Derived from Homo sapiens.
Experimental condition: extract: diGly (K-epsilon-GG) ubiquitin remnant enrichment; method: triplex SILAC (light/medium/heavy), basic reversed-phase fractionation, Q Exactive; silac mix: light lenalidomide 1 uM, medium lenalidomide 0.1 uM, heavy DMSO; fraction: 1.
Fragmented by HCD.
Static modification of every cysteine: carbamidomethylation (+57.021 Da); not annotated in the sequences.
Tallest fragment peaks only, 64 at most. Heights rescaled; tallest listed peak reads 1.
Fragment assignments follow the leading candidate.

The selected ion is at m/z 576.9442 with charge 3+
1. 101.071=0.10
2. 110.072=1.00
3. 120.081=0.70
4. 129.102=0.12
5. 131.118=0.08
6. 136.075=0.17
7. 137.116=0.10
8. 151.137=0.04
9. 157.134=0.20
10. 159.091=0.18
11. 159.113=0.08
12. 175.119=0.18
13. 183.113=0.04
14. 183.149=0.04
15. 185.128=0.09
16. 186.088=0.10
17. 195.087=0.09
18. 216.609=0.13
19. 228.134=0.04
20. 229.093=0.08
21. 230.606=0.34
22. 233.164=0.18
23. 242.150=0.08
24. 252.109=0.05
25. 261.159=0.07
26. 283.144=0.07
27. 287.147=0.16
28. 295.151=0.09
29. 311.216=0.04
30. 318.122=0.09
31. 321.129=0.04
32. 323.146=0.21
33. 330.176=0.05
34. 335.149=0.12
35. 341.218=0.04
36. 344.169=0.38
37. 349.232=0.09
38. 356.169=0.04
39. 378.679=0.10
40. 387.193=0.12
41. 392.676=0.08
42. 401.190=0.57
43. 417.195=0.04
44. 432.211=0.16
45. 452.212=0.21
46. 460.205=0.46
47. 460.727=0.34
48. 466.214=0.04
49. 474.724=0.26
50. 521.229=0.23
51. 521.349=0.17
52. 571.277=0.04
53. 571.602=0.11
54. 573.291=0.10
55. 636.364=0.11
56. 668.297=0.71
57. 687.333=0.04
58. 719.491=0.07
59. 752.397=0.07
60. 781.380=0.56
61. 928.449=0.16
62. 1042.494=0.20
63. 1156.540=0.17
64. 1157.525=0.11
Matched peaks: 110.072 (imm(H)), 120.081 (imm(F)), 159.091 (imm(W)), 175.119 (y1+), 186.088 (int(GGA)), 195.087 (b2+), 228.134 (int(LN)), 229.093 (int(NN)), 230.606 (b5++), 233.164 (int(FL-CO)), 252.109 (b3+), 261.159 (int(FL)), 287.147 (b6++), 295.151 (a4+), 318.122 (y2-NH3+), 323.146 (b4+), 335.149 (y2+), 344.169 (b7++), 392.676 (b8-NH3++), 401.190 (b8++), 432.211 (a5+), 460.205 (b5+), 466.214 (b9-NH3++), 474.724 (b9++), 521.229 (y3+), 573.291 (b6+), 668.297 (y4+), 687.333 (b7+), 781.380 (y5+), 928.449 (y6+), 1042.494 (y7+), 1156.540 (y8+)
First choice: HGGAHLNNFLFWCR [0.99]
Modifications: only the fixed ones | Formula: C79H109N25O18S | Monoisotopic mass: 1727.8103 Da | Error: +0.3 ppm | Share of listed intensity explained: 71% | Bond coverage: 12 of 13 | Protein match: E3 SUMO-protein ligase ZNF451 (ZNF451, Q9Y4E5) | Taxon: Homo sapiens | Order not shown by the fragments: H1-G2